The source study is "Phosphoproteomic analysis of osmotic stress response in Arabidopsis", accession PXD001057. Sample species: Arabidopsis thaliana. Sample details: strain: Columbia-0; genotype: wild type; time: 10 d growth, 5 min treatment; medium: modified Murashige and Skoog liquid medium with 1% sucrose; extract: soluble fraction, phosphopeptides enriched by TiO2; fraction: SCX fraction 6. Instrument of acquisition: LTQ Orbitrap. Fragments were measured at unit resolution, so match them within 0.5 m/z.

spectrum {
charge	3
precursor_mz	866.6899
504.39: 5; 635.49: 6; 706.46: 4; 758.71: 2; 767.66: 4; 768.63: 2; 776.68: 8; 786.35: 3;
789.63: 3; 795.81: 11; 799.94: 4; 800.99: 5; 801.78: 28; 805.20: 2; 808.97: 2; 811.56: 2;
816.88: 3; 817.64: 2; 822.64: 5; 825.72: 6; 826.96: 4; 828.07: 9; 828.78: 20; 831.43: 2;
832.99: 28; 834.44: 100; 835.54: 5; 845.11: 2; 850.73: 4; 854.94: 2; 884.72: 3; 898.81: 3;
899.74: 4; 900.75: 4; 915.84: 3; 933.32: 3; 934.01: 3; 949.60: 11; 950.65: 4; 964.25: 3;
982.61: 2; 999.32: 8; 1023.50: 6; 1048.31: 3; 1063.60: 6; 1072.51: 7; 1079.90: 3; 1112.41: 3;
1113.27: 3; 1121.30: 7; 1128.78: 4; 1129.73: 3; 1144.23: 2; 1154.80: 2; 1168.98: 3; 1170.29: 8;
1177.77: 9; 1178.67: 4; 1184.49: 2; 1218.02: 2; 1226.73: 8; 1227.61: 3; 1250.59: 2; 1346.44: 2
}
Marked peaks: [(504.39, "y4"), (635.49, "y5 +M"), (706.46, "y6 +A"), (949.60, "y8 +DQ"), (1128.78, "y19++"), (795.81, "y20+++ +E"), (899.74, "b8"), (982.61, "b17++"), (1170.29, "b20++ +MED"), (1226.73, "b21++ +I"), (801.78, "y14-H3PO4++"), (1144.23, "y20-H3PO4++"), (1154.80, "b11-H3PO4"), (776.68, "b14-H3PO4++"), (999.32, "b18-H3PO4++"), (1121.30, "b20-H3PO4++"), (1177.77, "b21-H3PO4++"), (950.65, "y8 iso1")]
Candidate: VNELSKDIGS[Phospho]ES[Phospho]TEDQAMEDIK
Certainty: 60%
Runners-up: VNELSKDIGS[Phospho]EST[Phospho]EDQAMEDIK, 20%; VNELSKDIGSES[Phospho]T[Phospho]EDQAMEDIK, 10%
The site of the modification is ambiguous.
Neutral mass: 2597.048 Da